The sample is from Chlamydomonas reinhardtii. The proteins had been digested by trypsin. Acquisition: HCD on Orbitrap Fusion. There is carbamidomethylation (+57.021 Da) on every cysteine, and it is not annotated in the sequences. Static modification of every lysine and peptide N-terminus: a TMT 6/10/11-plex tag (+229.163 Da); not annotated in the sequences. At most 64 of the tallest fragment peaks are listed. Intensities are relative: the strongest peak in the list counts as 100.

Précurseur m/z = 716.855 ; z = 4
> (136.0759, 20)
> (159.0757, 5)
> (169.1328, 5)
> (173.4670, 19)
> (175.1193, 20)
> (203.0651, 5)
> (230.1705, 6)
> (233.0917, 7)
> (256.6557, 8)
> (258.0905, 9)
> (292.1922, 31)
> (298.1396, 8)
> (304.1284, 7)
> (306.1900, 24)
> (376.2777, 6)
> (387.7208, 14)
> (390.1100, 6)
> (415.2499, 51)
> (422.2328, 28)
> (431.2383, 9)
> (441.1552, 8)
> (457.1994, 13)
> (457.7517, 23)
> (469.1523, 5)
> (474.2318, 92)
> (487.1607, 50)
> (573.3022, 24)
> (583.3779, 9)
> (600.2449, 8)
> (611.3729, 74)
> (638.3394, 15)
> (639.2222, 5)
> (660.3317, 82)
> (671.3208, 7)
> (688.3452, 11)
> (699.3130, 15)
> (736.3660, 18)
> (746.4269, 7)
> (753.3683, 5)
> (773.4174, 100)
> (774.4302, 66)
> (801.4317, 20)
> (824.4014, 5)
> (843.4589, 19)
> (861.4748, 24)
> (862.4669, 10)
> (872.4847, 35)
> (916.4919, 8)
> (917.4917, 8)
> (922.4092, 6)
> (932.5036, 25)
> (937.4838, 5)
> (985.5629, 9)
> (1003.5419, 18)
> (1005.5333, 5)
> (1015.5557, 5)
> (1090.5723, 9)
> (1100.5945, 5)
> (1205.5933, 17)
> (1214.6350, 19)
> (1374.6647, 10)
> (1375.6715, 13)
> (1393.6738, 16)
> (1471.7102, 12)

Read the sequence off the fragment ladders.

With a charge of 4+, the precursor at m/z 716.855 amounts to 2863.391 Da as a neutral molecule.

The y ladder begins at 19.018 (water plus a proton) and is read from the C-terminus:
y1 175.1193: +156.1015 = R
y(n) 474.2318: +299.1125 = an unresolved gap
y(n) 573.3022: +99.0704 = V
y(n) 660.3317: +87.0295 = S
y(n) 773.4174: +113.0857 = L/I
y(n) 872.4847: +99.0673 = V
y(n) 985.5629: +113.0782 = L/I
y(n) 1100.5945: +115.0316 = D
y(n) 1214.6350: +114.0405 = a mass that would fit N, or G + G
y(n) 1374.6647: +160.0297 = C(+57.02)
y(n) 1471.7102: +97.0455 = P
How far from the last y ion to MH+? 1392.69 = an unresolved gap

b series, N-terminal end first, starting from the mass of a proton (1.007):
b2 415.2499: +414.2426 = a gap that fits A + N, or G + Q, after taking off the terminal +229.16 (order open)
b4 611.3729: +196.1230 = a gap that fits P + V (order open)
b5 774.4302: +163.0573 = Y
b6 861.4748: +87.0446 = S
b7 932.5036: +71.0288 = A
b8 1003.5419: +71.0383 = A
b9 1090.5723: +87.0304 = S
b10 1205.5933: +115.0210 = D
b12 1393.6738: +188.0805 = a gap that fits G + M, or S + T (order open)

These steps get as far as (414.2426 Da)(196.1230 Da)YSAASD(188.0805 Da)PC(114.0405 Da)DLVLSV(299.1125 Da)R, leaving the gaps open. L stands for leucine or isoleucine, which have the same mass.

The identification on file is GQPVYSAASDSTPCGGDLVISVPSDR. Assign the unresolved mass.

- (+229.16)-GQ: calculated 414.243, observed 414.2426
- PV: calculated 196.121, observed 196.1230
- ST: calculated 188.080, observed 188.0805
- GG: calculated 114.043, observed 114.0405
- PSD: calculated 299.112, observed 299.1125
Peptide mass: 2863.386 Da (calculated).

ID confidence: 0.99
Assigned peaks: {"immonium Y": 136.0759, "int. SA": 159.0757, "y1": 175.1193, "int. SD": 203.0651, "intact tag": 230.1705, "int. PC": 258.0905, "int. CGGD": 390.1100, "b2": 415.2499, "y4-NH3": 457.1994, "y4": 474.2318, "int. PCGGD": 487.1607, "y5": 573.3022, "a4": 583.3779, "int. PCGGDL": 600.2449, "b4": 611.3729, "y6": 660.3317, "y14++": 736.3660, "y7": 773.4174, "b5": 774.4302, "b6-H2O": 843.4589, "b6": 861.4748, "y8": 872.4847, "b7": 932.5036, "y9": 985.5629, "b8": 1003.5419, "b9": 1090.5723, "y10": 1100.5945, "b10": 1205.5933, "y12": 1214.6350, "y13": 1374.6647, "b12-H2O": 1375.6715, "b12": 1393.6738, "y14": 1471.7102}